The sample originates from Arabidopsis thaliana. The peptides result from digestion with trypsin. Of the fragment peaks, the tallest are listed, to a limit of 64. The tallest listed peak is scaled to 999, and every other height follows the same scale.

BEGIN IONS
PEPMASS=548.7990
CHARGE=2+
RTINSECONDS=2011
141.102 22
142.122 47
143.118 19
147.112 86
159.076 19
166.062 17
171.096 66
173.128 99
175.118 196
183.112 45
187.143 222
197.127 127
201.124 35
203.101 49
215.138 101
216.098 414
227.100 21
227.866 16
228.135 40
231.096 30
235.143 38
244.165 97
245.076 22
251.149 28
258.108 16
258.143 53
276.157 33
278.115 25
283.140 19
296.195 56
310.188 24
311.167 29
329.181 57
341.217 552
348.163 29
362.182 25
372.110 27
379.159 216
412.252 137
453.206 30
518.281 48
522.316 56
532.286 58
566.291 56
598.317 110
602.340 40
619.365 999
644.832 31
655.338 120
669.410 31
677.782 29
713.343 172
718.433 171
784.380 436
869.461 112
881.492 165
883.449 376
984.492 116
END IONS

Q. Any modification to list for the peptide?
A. None to report.

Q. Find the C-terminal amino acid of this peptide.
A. Arginine, symbol R.

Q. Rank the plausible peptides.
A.
1. TNYVPPHLR (secure, 98%)

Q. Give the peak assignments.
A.
175.118	y1
216.098	b2
310.188	y5 2+
379.159	b3
522.316	y4
602.340	y5-NH3
619.365	y5
718.433	y6
881.492	y7

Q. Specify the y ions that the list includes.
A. y1, y4, y5, y6 and y7.